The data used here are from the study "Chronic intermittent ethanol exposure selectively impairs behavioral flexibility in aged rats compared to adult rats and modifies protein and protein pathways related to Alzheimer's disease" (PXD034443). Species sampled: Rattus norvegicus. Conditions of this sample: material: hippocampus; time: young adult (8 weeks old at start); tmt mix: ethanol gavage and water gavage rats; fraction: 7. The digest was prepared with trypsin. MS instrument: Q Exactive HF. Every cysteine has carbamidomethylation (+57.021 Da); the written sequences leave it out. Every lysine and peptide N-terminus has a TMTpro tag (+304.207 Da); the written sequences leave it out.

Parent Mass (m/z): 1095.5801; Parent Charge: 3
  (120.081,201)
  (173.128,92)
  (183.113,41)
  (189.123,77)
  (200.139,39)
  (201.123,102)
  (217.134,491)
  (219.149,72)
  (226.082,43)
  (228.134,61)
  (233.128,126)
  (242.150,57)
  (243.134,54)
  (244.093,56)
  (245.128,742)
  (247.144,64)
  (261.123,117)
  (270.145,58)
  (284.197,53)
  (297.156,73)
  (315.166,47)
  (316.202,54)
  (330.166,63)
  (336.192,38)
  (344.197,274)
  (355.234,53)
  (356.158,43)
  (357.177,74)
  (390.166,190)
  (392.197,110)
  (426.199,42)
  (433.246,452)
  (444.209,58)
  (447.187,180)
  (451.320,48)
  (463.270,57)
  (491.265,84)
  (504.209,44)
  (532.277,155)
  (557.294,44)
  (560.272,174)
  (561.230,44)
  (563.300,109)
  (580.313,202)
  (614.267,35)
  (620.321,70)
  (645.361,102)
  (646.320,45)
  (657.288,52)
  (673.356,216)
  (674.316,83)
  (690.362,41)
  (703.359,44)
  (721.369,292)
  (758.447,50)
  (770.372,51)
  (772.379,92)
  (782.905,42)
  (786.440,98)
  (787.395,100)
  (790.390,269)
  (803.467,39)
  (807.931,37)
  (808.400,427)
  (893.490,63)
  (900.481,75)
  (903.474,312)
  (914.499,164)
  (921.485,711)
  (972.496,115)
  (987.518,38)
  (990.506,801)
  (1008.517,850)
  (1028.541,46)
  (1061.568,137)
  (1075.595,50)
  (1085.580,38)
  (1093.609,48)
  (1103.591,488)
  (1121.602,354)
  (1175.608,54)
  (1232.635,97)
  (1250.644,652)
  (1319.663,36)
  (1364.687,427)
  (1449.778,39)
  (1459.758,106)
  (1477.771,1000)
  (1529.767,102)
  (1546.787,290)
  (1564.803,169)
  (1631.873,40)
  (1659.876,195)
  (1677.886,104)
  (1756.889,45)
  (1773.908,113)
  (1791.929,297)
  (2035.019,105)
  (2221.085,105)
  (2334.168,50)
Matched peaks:
b11: 1477.771
b7: 1008.517
b7-H2O: 990.506
FP internal: 245.128
b6: 921.485
b9: 1250.644
FP-CO internal: 217.134
b8-H2O: 1103.591
y4: 433.246
b5: 808.400
b10: 1364.687
b8: 1121.602
b6-H2O: 903.474
b14: 1791.929
b4: 721.369
b12-H2O: 1546.787
PFV internal: 344.197
b5-H2O: 790.390
PYEGLL internal: 673.356
y5: 580.313
immonium F: 120.081
b13-H2O: 1659.876
PYE internal: 390.166
PYEG internal: 447.187
PYEGL internal: 560.272
b12: 1564.803
PY-CO internal: 233.128
PY internal: 261.123
b14-H2O: 1773.908
FPF internal: 392.197
b2: 563.300
b11-H2O: 1459.758
b16-NH3: 2035.019
b18-NH3: 2221.085
b13: 1677.886
SL internal: 201.123
b9-H2O: 1232.635
SL-CO internal: 173.128
FPFV internal: 491.265
y2: 189.123
LEN internal: 357.177
NLS-H2O internal: 297.156
FV-CO internal: 219.149
b3: 620.321
FV internal: 247.144
a6: 893.490
SLE internal: 330.166
NL internal: 228.134
SLEN internal: 444.209
LQ internal: 242.150
EN internal: 244.093
LE internal: 243.134
LLQ internal: 355.234
GLL internal: 284.197
b19-NH3: 2334.168
a8: 1093.609
NLS internal: 315.166
b4-H2O: 703.359
NPYE internal: 504.209
EN-H2O internal: 226.082
SL-H2O internal: 183.113
NL-CO internal: 200.139
a11: 1449.778
y3: 336.192
Suggested sequence: EEGTSLSLENLSLNPYEGLLLQFPFVA (prob. 0.99)
Mods: only the fixed ones; Explained intensity: 85%; Taxon: Rattus norvegicus; Measured neutral mass: 3283.718 Da